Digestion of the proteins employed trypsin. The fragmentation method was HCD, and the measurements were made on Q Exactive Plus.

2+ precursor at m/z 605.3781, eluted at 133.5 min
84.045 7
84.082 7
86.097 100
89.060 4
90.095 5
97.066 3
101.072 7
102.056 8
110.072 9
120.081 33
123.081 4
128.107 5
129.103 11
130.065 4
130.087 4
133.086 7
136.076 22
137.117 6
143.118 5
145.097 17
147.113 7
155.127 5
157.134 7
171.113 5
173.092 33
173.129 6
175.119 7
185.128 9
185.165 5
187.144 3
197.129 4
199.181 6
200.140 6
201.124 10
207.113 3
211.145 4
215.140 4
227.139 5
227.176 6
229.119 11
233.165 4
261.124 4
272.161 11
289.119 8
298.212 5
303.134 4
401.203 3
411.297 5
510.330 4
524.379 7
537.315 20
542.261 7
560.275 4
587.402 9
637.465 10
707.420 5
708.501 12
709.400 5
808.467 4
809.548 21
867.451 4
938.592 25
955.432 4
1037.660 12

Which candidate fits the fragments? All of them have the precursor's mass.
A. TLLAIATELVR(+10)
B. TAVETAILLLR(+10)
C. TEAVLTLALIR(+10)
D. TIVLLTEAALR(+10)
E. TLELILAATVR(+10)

TAVETAILLLR(+10) (B).

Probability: 99%
Labelled peaks: y1 185.128; y2 298.212; y3 411.297; y4 524.379; y5 637.465; y6 708.501; y7 809.548; y8 938.592; y9 1037.660; b2 173.092; b3 272.161; b4 401.203; y9-H2O^2 510.330; a2 145.097; int AV-CO 143.118; int AV 171.113; int IL-CO 199.181; int VE-CO 201.124; int IL 227.176; int VE 229.119; imm(E-H2O) 84.045; imm(L/I) 86.097; imm(E) 102.056